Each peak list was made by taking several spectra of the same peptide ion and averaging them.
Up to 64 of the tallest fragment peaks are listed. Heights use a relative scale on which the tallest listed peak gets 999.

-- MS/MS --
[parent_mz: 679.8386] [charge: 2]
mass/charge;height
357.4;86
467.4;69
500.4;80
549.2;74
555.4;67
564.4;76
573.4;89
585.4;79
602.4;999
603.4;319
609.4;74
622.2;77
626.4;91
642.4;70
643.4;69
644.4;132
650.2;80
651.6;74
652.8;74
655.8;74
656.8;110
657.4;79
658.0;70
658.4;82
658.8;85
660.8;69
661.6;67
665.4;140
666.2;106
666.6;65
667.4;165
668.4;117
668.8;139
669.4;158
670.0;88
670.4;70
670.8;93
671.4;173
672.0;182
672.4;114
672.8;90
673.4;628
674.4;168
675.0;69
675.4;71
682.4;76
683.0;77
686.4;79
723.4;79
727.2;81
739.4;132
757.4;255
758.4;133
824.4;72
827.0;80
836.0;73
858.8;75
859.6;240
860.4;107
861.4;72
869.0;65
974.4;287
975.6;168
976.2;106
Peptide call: ITGIDWAPESNR (90%)
Modifications: none; Chemical formula: C59H91N17O20; Calculated monoisotopic mass: 1357.6626 Da; Explained intensity: 48%; Bonds covered: 4 of 11; Order not shown by the fragments: I1-I4, P8-R12
Fragment assignments:
357.4  a4
500.4  b5
585.4  y5-NH3
602.4  y5
603.4  y5 M+1
658.4  a6
670.8  precursor-H2O^2
673.4  y6
674.4  y6 M+1
686.4  b6
739.4  b7-H2O
757.4  b7
758.4  b7 M+1
859.6  y7
860.4  y7 M+1
974.4  y8
975.6  y8 M+1

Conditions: Sample from Danio rerio. Fragment ions were generated by CID. MS2 resolution: low (0.5 m/z tolerance).